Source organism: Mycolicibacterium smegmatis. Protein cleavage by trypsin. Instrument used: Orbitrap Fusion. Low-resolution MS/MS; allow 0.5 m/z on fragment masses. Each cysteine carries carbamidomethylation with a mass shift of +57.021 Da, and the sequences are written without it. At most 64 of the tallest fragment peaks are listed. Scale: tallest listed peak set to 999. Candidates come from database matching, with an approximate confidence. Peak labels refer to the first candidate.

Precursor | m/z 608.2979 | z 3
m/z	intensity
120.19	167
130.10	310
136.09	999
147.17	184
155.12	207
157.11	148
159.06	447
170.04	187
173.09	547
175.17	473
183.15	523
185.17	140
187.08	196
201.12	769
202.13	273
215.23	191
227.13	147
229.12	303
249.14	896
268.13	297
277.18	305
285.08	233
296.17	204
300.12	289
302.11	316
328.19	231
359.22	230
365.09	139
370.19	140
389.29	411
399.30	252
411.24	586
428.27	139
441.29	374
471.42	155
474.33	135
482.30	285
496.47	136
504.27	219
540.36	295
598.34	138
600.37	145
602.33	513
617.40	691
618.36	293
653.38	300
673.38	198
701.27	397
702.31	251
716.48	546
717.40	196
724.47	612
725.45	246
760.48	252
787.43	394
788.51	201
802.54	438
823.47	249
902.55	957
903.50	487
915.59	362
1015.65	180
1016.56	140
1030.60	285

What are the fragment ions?
y(1) +R (175.17), y(3) +HE (441.29), y(4) +V (540.36), y(5) +L (653.38), y(6) +A (724.47), y(7) +V (823.47), b(2) +YL (277.18), b(13)²⁺ (760.48), y(1)-H2O (157.11), a(2) (249.14), p-H2O³⁺ (602.33), Imm-F (120.19), Imm-Y (136.09), y(6) M+1 (725.45)

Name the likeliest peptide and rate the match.
YLFENSDMVALVHER [99%]